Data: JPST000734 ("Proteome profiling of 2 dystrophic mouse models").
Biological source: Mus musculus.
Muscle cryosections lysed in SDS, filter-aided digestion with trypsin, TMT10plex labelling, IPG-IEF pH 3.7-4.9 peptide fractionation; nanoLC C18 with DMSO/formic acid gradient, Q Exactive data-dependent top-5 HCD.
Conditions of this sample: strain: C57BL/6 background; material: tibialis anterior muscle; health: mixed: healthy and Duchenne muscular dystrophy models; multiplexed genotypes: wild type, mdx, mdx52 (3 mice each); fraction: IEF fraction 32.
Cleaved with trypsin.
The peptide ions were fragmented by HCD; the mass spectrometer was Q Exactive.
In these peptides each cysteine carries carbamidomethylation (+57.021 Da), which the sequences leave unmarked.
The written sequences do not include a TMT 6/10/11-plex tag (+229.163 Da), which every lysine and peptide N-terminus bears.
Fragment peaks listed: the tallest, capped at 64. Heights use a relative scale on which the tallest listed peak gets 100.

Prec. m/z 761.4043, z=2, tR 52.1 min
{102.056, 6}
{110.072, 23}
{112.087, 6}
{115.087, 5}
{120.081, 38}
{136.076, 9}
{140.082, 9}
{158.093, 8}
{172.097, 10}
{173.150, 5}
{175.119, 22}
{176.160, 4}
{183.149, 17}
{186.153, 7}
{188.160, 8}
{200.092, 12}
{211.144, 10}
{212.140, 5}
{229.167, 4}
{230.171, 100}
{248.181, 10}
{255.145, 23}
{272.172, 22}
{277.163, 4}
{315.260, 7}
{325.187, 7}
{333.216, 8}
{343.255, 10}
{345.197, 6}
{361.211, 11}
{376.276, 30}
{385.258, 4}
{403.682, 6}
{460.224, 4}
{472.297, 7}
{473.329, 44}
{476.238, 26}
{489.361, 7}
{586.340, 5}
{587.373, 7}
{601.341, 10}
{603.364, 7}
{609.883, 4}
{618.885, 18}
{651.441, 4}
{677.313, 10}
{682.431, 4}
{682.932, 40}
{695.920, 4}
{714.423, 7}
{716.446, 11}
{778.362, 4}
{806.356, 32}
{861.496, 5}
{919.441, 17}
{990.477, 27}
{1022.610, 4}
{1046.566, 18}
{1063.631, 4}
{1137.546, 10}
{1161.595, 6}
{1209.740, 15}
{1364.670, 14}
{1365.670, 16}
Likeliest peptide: MDSNELAFIPR
Certainty: confident
Modified residues: only the fixed ones
Chemical formula: C64[13C]4H109N16[15N]O20S
Precursor error: +5.3 ppm
Share of listed intensity explained: 50%
Cleavages seen: 9 of 10
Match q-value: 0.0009
Protein match: Immunoglobulin superfamily containing leucine-rich repeat protein (Islr, Q6GU68)
Precursor neutral mass: 1520.794 Da
Peaks accounted for:
{102.056, 6} (imm E)
{110.072, 23} (?)
{112.087, 6} (imm R-NH3)
{115.087, 5} (?)
{120.081, 38} (imm F)
{136.076, 9} (?)
{140.082, 9} (?)
{158.093, 8} (y_1-NH3)
{172.097, 10} (?)
{173.150, 5} (?)
{175.119, 22} (y_1)
{176.160, 4} (?)
{183.149, 17} (?)
{186.153, 7} (?)
{188.160, 8} (?)
{200.092, 12} (?)
{211.144, 10} (?)
{212.140, 5} (?)
{229.167, 4} (?)
{230.171, 100} (tag ion)
{248.181, 10} (?)
{255.145, 23} (y_2-NH3)
{272.172, 22} (y_2)
{277.163, 4} (?)
{315.260, 7} (?)
{325.187, 7} (?)
{333.216, 8} (a_1)
{343.255, 10} (?)
{345.197, 6} (?)
{361.211, 11} (b_1)
{376.276, 30} (?)
{385.258, 4} (y_3)
{403.682, 6} (?)
{460.224, 4} (?)
{472.297, 7} (?)
{473.329, 44} (?)
{476.238, 26} (b_2)
{489.361, 7} (?)
{586.340, 5} (y_5-NH3)
{587.373, 7} (?)
{601.341, 10} (?)
{603.364, 7} (y_5)
{609.883, 4} (?)
{618.885, 18} (?)
{651.441, 4} (?)
{677.313, 10} (b_4)
{682.431, 4} (?)
{682.932, 40} (?)
{695.920, 4} (?)
{714.423, 7} (?)
{716.446, 11} (y_6)
{778.362, 4} (a_5)
{806.356, 32} (b_5)
{861.496, 5} (?)
{919.441, 17} (b_6)
{990.477, 27} (b_7)
{1022.610, 4} (?)
{1046.566, 18} (y_9)
{1063.631, 4} (?)
{1137.546, 10} (b_8)
{1161.595, 6} (y_10)
{1209.740, 15} (?)
{1364.670, 14} (?)
{1365.670, 16} (?)